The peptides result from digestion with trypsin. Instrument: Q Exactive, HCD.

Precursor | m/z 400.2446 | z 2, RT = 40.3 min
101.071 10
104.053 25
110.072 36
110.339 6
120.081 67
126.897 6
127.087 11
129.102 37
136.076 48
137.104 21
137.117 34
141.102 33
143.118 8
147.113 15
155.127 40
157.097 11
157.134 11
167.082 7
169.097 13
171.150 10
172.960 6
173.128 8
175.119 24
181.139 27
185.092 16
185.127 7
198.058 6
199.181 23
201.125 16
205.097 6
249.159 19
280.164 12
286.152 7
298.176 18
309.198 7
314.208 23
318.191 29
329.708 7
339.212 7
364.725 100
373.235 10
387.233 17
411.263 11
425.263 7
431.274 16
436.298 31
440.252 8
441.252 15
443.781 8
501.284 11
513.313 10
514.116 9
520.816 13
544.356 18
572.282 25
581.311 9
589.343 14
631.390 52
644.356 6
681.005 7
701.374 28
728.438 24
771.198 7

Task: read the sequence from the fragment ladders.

Precursor at m/z 400.2446 and 2+, hence neutral mass 798.475 Da.

In the y series, reading runs from the C-terminus and begins at water plus a proton (19.018):
y1 155.127: +136.109 = K(+8.01)
y2 318.191: +163.064 = Y
y3 431.274: +113.083 = L/I
y4 544.356: +113.082 = L/I
y5 631.390: +87.034 = S
y6 728.438: +97.048 = P
Difference between MH+ and the last y ion: 71.04 = A

The peptide comes out as APSLLYK(+8), calculated mass 798.473 Da. Note that the steps do not separate L from I.

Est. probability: 99%
Peak annotations: y1 = 155.127, y2 = 318.191, y3 = 431.274, y4 = 544.356, y5 = 631.390, y6 = 728.438, y6(2+) = 364.725, b2 = 169.097, y1-18 = 137.117, a2 = 141.102, int PSL-18 = 280.164, int PSL = 298.176, int SLL = 314.208, int PSLL = 411.263, immonium Y = 136.076